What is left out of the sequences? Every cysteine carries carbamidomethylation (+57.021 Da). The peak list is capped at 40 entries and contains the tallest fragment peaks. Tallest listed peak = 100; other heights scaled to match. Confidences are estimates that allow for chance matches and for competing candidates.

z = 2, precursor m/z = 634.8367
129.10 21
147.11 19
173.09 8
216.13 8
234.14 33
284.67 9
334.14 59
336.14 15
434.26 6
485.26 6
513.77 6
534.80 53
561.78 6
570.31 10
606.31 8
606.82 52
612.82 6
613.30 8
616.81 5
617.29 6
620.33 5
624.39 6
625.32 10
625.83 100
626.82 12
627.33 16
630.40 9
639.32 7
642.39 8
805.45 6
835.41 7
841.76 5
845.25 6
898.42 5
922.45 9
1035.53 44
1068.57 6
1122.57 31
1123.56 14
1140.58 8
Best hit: AEIMRSFSLSK
Assignment confidence: 0.99
Other contenders: none in contention
PTMs: none
Chemical formula: C55H93N15O17S
Calculated monoisotopic mass: 1267.6595 Da
Precursor error: -0.5 ppm
Share of listed intensity explained: 53%
Bond coverage: 5 of 10
Measured neutral mass: 1267.659 Da
Order taken from the database: A1-E2, I3-F7
Ions assigned: y1 147.11, y2 234.14, y4 434.26, y9 1068.57, y9^2 534.80, b7 835.41, b8 922.45, b9 1035.53, b10 1122.57, b10^2 561.78, y1-H2O 129.10, y2-H2O 216.13, a2 173.09, precursor-H2O^2 625.83

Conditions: Experimental condition: run type: standard. The peptide ions were fragmented by HCD. No biological sample was used; the peptides were synthesised.